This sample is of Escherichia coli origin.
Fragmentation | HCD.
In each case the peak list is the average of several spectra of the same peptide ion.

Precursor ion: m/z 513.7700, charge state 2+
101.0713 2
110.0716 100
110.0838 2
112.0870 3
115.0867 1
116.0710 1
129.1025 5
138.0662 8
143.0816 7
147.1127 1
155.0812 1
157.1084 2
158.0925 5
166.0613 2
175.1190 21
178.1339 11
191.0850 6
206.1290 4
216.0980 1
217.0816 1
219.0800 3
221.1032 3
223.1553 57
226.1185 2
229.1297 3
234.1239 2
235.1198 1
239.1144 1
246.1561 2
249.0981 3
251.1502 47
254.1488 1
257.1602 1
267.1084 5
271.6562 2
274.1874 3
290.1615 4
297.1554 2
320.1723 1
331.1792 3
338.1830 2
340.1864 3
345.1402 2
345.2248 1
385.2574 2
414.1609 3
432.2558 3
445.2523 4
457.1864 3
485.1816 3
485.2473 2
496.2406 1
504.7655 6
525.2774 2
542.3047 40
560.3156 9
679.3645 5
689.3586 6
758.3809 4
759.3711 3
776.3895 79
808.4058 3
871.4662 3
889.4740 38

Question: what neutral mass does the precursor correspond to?
Neutral mass = 2 × (m/z − 1.00728) = 1025.525 Da.

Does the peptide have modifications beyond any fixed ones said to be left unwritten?
No, none to report.

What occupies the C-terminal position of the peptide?
R (arginine).

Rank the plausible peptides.
HISSIANER
Assignment confidence: 99%

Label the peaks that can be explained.
immonium H (110.0716), immonium R-NH3 (112.0870), y1-H2O (157.1084), y1-NH3 (158.0925), y1 (175.1190), a2 (223.1553), b2 (251.1502), b3-H2O (320.1723), b3 (338.1830), p-H2O++ (504.7655), y6 (689.3586), y7-H2O (758.3809), y7 (776.3895), y8-H2O (871.4662), y8 (889.4740)